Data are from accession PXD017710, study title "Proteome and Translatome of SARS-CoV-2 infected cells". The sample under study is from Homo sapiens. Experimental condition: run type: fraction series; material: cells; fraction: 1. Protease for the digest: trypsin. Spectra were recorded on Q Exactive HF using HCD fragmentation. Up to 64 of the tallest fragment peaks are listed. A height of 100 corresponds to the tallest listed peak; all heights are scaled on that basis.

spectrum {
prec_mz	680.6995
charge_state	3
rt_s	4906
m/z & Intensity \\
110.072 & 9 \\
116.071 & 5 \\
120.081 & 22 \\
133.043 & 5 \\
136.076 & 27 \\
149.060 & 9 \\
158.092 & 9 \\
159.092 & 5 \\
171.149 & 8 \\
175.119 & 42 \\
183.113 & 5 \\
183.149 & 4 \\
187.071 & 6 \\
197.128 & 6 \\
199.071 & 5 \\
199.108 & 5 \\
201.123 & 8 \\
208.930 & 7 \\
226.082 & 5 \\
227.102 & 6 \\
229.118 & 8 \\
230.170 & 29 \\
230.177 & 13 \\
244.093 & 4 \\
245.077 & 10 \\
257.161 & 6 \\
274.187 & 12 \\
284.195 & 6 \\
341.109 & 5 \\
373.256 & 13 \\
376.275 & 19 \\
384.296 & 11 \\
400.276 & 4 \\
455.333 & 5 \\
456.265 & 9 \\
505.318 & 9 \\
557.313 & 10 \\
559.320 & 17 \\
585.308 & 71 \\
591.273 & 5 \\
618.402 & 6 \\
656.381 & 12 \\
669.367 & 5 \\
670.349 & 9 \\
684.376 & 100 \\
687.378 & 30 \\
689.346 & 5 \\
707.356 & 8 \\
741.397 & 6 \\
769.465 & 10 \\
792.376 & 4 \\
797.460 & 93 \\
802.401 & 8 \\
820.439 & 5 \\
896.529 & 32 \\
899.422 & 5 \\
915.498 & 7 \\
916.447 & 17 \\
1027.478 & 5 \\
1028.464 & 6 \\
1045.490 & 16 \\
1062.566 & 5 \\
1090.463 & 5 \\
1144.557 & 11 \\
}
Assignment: (+229.16)-PEEVLVVENDQGEVVR, 99%
Modifications: a TMT 6/10/11-plex tag on the N-terminus
Chemical formula: C85[13C]4H147N22[15N]O31
Calculated mass: 2039.0738 Da
Explained intensity: 70%
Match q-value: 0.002
Protein: Exportin-1 (XPO1, O14980)
Location: 427-442
Taxon: Homo sapiens
Order not fixed by the main ion series: P1-E2, G12-E13
Peaks accounted for: 158.092 y1-NH3 | 175.119 y1 | 187.071 internal-GE | 201.123 internal-EV-CO | 226.082 internal-EN-H2O | 229.118 internal-EV | 230.170 whole tag | 244.093 internal-EN | 257.161 y2-NH3 | 274.187 y2 | 373.256 y3 | 456.265 b2 | 557.313 a3 | 559.320 y5 | 585.308 b3 | 656.381 a4 | 669.367 y6-H2O | 670.349 y6-NH3 | 684.376 b4 | 687.378 y6 | 769.465 a5 | 797.460 b5 | 802.401 y7 | 896.529 b6 | 899.422 y8-NH3 | 916.447 y8 | 1027.478 y9-H2O | 1028.464 y9-NH3 | 1045.490 y9 | 1144.557 y10